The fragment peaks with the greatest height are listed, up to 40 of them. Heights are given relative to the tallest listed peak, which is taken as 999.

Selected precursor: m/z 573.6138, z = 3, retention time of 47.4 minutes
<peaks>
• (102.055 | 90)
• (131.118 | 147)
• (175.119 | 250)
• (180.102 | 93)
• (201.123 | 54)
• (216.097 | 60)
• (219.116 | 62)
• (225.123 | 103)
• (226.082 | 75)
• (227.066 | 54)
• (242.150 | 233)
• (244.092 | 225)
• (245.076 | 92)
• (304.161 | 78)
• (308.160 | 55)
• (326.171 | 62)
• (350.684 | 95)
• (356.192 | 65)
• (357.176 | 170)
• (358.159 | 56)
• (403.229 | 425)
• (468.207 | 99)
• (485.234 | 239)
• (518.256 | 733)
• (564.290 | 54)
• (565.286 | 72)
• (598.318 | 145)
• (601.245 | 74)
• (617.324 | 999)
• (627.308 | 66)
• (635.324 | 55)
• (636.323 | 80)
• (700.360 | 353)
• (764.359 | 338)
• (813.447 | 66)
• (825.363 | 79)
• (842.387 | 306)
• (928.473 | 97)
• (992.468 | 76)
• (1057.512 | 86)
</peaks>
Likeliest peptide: LQNEIEDLM(+15.99)VDVER
Reliability: near certain
Runners-up: none in contention
Modifications: oxidation on M9; Molecular formula: C71H119N19O28S; Calculated monoisotopic mass: 1717.8193 Da; Bond coverage: 12 of 13; Order not fixed by the main ion series: L1-Q2
What each peak is:
<peaks>
• (102.055 | 90) E immonium
• (131.118 | 147) ?
• (175.119 | 250) y1
• (180.102 | 93) ?
• (201.123 | 54) ?
• (216.097 | 60) NE-CO internal
• (219.116 | 62) ?
• (225.123 | 103) b2-NH3
• (226.082 | 75) NE-H2O internal
• (227.066 | 54) ED-H2O internal
• (242.150 | 233) b2
• (244.092 | 225) NE internal
• (245.076 | 92) ED internal
• (304.161 | 78) y2
• (308.160 | 55) ?
• (326.171 | 62) ?
• (350.684 | 95) ?
• (356.192 | 65) b3
• (357.176 | 170) NEI internal
• (358.159 | 56) IED internal
• (403.229 | 425) y3
• (468.207 | 99) b4-NH3
• (485.234 | 239) b4
• (518.256 | 733) y4
• (564.290 | 54) ?
• (565.286 | 72) ?
• (598.318 | 145) b5
• (601.245 | 74) ?
• (617.324 | 999) y5
• (627.308 | 66) ?
• (635.324 | 55) ?
• (636.323 | 80) ?
• (700.360 | 353) y6-CH4SO
• (764.359 | 338) y6
• (813.447 | 66) y7-CH4SO
• (825.363 | 79) b7-NH3
• (842.387 | 306) b7
• (928.473 | 97) y8-CH4SO
• (992.468 | 76) y8
• (1057.512 | 86) y9-CH4SO
</peaks>

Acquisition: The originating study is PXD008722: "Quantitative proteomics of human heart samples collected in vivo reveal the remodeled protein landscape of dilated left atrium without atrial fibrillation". Species sampled: Homo sapiens. Sample details: material: right atrium biopsy; clinical group: mitral valve regurgitation; fraction: 10. Peptides were produced with trypsin as the protease. How were the spectra acquired? On Q Exactive, using HCD.